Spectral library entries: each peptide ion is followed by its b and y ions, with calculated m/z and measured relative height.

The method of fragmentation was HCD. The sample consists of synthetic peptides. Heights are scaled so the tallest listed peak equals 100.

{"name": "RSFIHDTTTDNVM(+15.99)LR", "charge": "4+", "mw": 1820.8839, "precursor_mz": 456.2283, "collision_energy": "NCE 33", "x": [175.119, 244.140, 267.657, 288.203, 321.180, 378.693, 391.209, 429.217, 435.238, 479.741, 504.293, 530.265, 534.307, 587.778, 641.352, 644.799, 648.350, 756.379, 763.377, 857.426], "int": [61, 5, 11, 67, 20, 71, 15, 60, 100, 24, 53, 5, 22, 88, 27, 27, 16, 28, 7, 7], "ion": ["y1", "b2", "y4²⁺", "y2", "b5²⁺", "b6²⁺", "b3", "b7²⁺", "y3", "b8²⁺", "b4", "b9²⁺", "y4", "b10²⁺", "b5", "b11²⁺", "y5", "b6", "y6", "b7"]}

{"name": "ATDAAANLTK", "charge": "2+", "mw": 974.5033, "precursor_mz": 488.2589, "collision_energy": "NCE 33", "x": [147.113, 173.092, 248.160, 288.119, 359.156, 361.245, 430.193, 475.287, 546.325, 617.362, 688.399, 803.426, 904.473], "int": [13, 37, 27, 35, 8, 19, 3, 22, 47, 65, 66, 100, 8], "ion": ["y1", "b2", "y2", "b3", "b4", "y3", "b5", "y4", "y5", "y6", "y7", "y8", "y9"]}

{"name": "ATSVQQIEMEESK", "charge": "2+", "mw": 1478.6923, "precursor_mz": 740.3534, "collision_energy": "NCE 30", "x": [147.113, 173.092, 234.145, 359.193, 492.230, 623.271, 752.313, 865.397, 993.456, 1121.514, 1220.583, 1307.615], "int": [60, 17, 52, 13, 17, 44, 97, 100, 85, 97, 15, 44], "ion": ["y1", "b2", "y2", "b4", "y4", "y5", "y6", "y7", "y8", "y9", "y10", "y11"]}

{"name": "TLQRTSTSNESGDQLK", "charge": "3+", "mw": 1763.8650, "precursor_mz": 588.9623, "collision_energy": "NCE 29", "x": [147.113, 215.139, 260.197, 324.172, 343.198, 344.193, 388.255, 394.717, 438.233, 445.714, 495.254, 499.299, 503.282, 559.775, 560.304, 600.346, 647.336, 687.378, 711.845, 775.874, 776.378, 788.426, 832.416, 875.458, 890.421, 977.453, 989.501, 1078.501, 1118.544], "int": [8, 28, 6, 2, 2, 3, 7, 1, 2, 2, 5, 6, 4, 13, 38, 6, 76, 13, 11, 100, 88, 18, 9, 16, 16, 10, 13, 3, 2], "ion": ["y1", "b2", "y2", "y6²⁺", "b3", "b6²⁺", "y3", "b7²⁺", "b8²⁺", "y8²⁺", "b9²⁺", "b4", "y4", "b10²⁺", "y5", "b5", "y6", "b6", "y13²⁺", "y14²⁺", "y7", "b7", "y15²⁺", "b8", "y8", "y9", "b9", "y10", "b10"]}

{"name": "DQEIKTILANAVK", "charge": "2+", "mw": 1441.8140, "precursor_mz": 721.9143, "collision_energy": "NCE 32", "x": [147.113, 244.093, 246.181, 317.218, 373.135, 431.261, 471.269, 479.308, 486.219, 502.298, 506.787, 535.850, 563.809, 599.327, 600.372, 614.314, 615.382, 664.401, 715.362, 728.466, 828.446, 829.514, 941.530, 957.609, 1012.567, 1070.693, 1126.610, 1197.647, 1199.736, 1296.716], "int": [28, 64, 19, 9, 100, 11, 2, 6, 16, 17, 6, 5, 13, 13, 7, 2, 21, 19, 10, 18, 8, 59, 9, 61, 12, 21, 4, 8, 13, 3], "ion": ["y1", "b2", "y2", "y3", "b3", "y4", "b8²⁺", "y9²⁺", "b4", "y5", "b9²⁺", "y10²⁺", "b10²⁺", "b11²⁺", "y11²⁺", "b5", "y6", "y12²⁺", "b6", "y7", "b7", "y8", "b8", "y9", "b9", "y10", "b10", "b11", "y11", "b12"]}

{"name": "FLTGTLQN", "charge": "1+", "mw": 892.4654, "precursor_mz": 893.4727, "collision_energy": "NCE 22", "x": [261.119, 362.207, 374.203, 475.251, 520.277, 532.273, 761.419], "int": [18, 8, 20, 15, 47, 21, 100], "ion": ["y2", "b3", "y3", "y4", "b5", "y5", "b7"]}